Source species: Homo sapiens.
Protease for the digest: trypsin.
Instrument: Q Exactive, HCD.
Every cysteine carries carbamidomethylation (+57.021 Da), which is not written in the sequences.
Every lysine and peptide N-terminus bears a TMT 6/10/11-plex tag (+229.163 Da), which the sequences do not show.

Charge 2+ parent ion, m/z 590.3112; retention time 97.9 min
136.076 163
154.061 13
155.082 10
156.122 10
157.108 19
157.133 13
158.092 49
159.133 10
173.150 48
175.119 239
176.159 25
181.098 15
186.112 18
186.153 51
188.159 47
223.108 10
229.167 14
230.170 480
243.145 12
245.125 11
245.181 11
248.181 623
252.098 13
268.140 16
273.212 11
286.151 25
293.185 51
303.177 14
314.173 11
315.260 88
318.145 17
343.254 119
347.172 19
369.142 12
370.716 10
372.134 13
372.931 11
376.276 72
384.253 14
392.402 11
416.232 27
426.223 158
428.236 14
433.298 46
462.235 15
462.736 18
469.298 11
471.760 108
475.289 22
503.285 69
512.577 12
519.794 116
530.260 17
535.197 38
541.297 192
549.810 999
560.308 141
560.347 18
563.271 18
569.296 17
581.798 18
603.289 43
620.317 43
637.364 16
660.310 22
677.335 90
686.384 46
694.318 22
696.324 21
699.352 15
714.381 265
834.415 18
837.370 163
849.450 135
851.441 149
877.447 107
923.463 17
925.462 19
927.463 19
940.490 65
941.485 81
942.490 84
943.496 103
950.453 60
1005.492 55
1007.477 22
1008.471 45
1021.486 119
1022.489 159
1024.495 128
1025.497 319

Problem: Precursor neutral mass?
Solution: 1178.608 Da = 2 × (m/z − 1.00728).

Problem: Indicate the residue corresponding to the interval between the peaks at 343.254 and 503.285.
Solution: The spacing comes out at 160.031. That corresponds to cysteine (C) with carbamidomethylation, residue mass 160.031.

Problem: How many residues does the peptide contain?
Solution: It has 8 residues.

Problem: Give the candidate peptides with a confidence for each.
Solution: {"ICGPGYQR": "99%"}

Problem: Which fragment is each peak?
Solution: 136.076 [Imm-Y], 157.108 [y1-H2O], 158.092 [y1-NH3], 175.119 [y1], 230.170 [cleaved tag], 286.151 [y2-NH3], 303.177 [y2], 315.260 [a1], 318.145 [internal-PGY], 343.254 [b1], 372.134 [internal-CGPG], 475.289 [a2], 503.285 [b2], 560.308 [b3], 581.798 [precursor-NH3^2], 603.289 [y5-NH3], 620.317 [y5], 660.310 [y6-NH3], 677.335 [y6], 686.384 [a5], 714.381 [b5], 837.370 [y7], 849.450 [a6], 877.447 [b6], 1005.492 [b7]

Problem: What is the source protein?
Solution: Fibrillin-1 (FBN1, P35555), residues 2275 to 2282.